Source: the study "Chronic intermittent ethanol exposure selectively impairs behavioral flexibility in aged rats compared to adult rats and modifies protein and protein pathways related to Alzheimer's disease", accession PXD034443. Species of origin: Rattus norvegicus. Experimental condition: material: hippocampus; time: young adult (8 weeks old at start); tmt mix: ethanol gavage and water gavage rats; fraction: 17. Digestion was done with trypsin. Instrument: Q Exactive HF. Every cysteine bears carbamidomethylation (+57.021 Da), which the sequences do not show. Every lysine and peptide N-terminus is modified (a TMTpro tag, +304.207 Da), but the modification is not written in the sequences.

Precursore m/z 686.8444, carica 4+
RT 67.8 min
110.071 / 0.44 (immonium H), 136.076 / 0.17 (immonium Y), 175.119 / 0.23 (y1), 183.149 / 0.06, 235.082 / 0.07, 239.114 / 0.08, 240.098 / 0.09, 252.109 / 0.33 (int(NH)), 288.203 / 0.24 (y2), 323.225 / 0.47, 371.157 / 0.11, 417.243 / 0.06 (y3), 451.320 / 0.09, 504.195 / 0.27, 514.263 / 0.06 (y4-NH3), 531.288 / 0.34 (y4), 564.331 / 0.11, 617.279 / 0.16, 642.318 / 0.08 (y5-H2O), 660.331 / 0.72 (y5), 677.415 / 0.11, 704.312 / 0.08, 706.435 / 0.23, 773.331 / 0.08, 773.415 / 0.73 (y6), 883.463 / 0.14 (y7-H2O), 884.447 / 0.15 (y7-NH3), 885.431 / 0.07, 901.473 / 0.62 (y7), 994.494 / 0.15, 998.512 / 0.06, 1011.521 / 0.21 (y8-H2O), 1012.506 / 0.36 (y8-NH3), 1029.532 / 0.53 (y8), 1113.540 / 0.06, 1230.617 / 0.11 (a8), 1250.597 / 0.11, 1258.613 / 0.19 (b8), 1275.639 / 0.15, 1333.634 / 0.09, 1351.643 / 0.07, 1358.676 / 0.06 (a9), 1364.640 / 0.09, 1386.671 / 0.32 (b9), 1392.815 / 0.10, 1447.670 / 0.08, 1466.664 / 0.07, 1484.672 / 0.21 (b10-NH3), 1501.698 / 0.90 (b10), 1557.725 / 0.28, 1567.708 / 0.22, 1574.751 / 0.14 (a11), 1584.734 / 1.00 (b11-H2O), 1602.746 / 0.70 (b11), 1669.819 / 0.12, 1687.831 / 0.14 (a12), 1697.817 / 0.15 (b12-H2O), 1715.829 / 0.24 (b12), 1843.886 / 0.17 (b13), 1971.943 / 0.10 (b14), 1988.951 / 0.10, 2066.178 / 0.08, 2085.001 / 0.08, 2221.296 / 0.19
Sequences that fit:
- HNHDLSSYQDTIQQLENELR: 99%
Modifications: only the fixed ones
Chemical formula: C110[13C]7H183N33[15N]2O41
Calculated mass: 2743.3486 Da
Precursor mass error: -0.0 ppm
Intensity explained: 70%
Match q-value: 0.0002
Precursor neutral mass: 2743.348 Da
Order not shown by the fragments: H1-Y8